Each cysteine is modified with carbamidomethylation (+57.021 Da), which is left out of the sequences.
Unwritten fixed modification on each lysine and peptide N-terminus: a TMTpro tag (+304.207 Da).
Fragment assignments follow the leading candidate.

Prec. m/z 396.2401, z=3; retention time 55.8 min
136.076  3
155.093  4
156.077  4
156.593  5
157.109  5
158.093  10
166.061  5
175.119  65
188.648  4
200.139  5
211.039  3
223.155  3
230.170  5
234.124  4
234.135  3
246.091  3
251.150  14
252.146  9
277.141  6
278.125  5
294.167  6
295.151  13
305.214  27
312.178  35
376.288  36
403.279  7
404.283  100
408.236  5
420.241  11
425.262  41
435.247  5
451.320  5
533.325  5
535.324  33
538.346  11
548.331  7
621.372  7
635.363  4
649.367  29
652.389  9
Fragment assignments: 175.119 [y1 +R], 312.178 [y2 +H], 156.593 [y2 2+], 425.262 [y3 +L], 538.346 [y4 +I], 652.389 [y5 +N], 404.283 [b1 +V], 535.324 [b2 +M], 649.367 [b3 +N], 157.109 [y1-H2O], 158.093 [y1-NH3], 294.167 [y2-H2O], 295.151 [y2-NH3], 408.236 [y3-NH3], 635.363 [y5-NH3], 376.288 [a1], 621.372 [a3], 223.155 [internal-LH-CO], 246.091 [internal-MN], 251.150 [internal-LH], 305.214 [cleaved tag]
Best candidate: VMNILHR [0.99]
PTMs: only the fixed ones
Calculated monoisotopic mass: 1185.6977 Da
Intensity explained: 82%
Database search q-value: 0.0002

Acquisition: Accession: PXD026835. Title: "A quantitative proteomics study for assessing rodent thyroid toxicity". In terms of species, the sample is from Rattus norvegicus. Sample conditions: strain: Wistar (RjHan:WI), male; material: liver; fraction: 1. Peptides were generated by digestion with trypsin. Instrument and fragmentation method: Q Exactive HF, HCD.